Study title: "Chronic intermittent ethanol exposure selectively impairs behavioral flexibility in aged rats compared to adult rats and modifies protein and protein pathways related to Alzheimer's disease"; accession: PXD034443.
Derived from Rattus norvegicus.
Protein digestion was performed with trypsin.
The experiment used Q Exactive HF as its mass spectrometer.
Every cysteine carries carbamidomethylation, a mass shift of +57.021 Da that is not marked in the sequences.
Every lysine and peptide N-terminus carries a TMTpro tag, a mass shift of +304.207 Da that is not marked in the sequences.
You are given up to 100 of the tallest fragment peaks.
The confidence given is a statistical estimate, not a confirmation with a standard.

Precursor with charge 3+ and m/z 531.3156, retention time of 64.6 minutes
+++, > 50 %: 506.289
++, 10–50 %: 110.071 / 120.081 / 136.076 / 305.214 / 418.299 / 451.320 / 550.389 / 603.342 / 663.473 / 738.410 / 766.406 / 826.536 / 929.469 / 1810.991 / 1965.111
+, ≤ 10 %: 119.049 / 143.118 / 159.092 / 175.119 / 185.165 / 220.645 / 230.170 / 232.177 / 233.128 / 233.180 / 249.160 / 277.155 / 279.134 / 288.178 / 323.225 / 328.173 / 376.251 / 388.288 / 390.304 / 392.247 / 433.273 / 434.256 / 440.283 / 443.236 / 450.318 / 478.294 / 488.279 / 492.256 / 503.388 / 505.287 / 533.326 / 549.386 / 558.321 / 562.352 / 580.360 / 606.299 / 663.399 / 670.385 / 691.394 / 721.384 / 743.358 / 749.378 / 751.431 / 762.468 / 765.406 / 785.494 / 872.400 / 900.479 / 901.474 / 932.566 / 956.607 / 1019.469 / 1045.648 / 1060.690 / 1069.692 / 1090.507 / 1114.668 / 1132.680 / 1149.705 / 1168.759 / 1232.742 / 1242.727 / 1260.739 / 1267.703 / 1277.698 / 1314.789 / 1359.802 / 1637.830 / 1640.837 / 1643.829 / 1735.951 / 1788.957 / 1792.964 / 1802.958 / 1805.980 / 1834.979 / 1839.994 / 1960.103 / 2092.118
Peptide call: SNPYYIVK (prob. 0.99)
Mass error: -1.1 ppm
Explained intensity: 54%
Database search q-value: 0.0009
Measured neutral mass: 1590.925 Da
Residues whose order the peaks leave open: none
Annotated peaks: [(506.289, "b2"), (451.320, "y1"), (550.389, "y2"), (766.406, "b4"), (136.076, "Imm-Y"), (738.410, "a4"), (663.473, "y3"), (929.469, "b5"), (826.536, "y4"), (305.214, "intact tag"), (603.342, "b3"), (901.474, "a5"), (249.160, "int. YI-CO"), (392.247, "b1"), (488.279, "b2-H2O"), (478.294, "a2"), (749.378, "b4-NH3"), (277.155, "int. YI")]